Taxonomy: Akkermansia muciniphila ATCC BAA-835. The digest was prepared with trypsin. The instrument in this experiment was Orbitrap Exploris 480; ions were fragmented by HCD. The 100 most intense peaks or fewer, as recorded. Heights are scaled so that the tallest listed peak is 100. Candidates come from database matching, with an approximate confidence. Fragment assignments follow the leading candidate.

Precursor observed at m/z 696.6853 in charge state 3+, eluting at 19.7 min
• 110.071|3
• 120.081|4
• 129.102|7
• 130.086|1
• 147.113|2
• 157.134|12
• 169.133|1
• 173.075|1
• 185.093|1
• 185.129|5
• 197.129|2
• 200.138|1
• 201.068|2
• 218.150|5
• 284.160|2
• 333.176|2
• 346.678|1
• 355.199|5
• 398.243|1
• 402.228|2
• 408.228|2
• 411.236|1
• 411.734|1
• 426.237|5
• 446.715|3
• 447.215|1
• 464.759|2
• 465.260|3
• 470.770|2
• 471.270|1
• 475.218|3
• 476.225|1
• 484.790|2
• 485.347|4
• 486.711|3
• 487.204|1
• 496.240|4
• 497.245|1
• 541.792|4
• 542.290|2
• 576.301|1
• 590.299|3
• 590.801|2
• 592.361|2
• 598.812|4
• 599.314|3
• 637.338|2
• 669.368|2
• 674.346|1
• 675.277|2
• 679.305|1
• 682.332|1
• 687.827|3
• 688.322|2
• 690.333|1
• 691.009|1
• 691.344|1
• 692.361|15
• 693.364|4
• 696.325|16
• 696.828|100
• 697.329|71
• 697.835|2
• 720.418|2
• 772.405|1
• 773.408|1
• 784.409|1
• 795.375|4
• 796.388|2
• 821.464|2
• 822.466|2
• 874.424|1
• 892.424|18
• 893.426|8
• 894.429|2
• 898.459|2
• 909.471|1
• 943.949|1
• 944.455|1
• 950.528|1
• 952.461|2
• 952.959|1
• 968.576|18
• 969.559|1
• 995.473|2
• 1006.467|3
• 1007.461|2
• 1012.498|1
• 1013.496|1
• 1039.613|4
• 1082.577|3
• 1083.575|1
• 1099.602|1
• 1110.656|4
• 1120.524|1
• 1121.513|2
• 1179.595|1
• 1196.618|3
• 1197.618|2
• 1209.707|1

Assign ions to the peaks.
147.113 [y_1 +K] | 218.150 [y_2 +A] | 333.176 [y_3 +D] | 496.240 [y_4 +Y] | 692.361 [y_6 +PV] | 795.375 [y_7 +C] | 892.424 [y_8 +P] | 446.715 [y_8++] | 1006.467 [y_9 +N] | 952.461 [y_18++] | 185.129 [b_2 +AI] | 592.361 [b_6] | 720.418 [b_8 +GA] | 821.464 [b_9 +T] | 411.236 [b_9++] | 1082.577 [b_11 +FN] | 541.792 [b_11++] | 1196.618 [b_12 +N] | 598.812 [b_12++] | 129.102 [y_1-H2O] | 130.086 [y_1-NH3] | 200.138 [y_2-H2O] | 674.346 [y_6-H2O] | 943.949 [y_18-NH3++] | 402.228 [b_9-H2O++] | 950.528 [b_10-H2O] | 1179.595 [b_12-NH3] | 590.299 [b_12-NH3++] | 690.333 [b_14-NH3++] | 157.134 [a_2] | 691.009 [p-NH3+++] | 169.133 [PV-CO internal] | 173.075 [PC-CO internal] | 197.129 [PV internal] | 201.068 [PC internal] | 475.218 [PVYD internal] | 675.277 [PCPVYD internal] | 110.071 [imm H] | 120.081 [imm F] | 411.734 [b_9++ M+1] | 447.215 [y_8++ M+1] | 476.225 [PVYD internal M+1] | 497.245 [y_4 M+1] | 542.290 [b_11++ M+1] | 590.801 [b_12-NH3++ M+1] | 599.314 [b_12++ M+1] | 691.344 [p-NH3+++ M+1] | 693.364 [y_6 M+1] | 822.466 [b_9 M+1] | 893.426 [y_8 M+1] | 894.429 [y_8 M+2] | 944.455 [y_18-NH3++ M+1] | 952.959 [y_18++ M+1] | 1083.575 [b_11 M+1] | 1197.618 [b_12 M+1]

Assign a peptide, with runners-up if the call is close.
AIAKAHGATFNNPCPVYDAK
How sure: 99%
Likely interfering peptide: SPVAAPESAVPKLK [z=2] - 185.093 [b_2] | 284.160 [b_3] | 355.199 [b_4] | 426.237 [b_5] | 485.347 [y_4] | 909.471 [b_10] | 968.576 [y_9] | 1039.613 [y_10] | 1110.656 [y_11]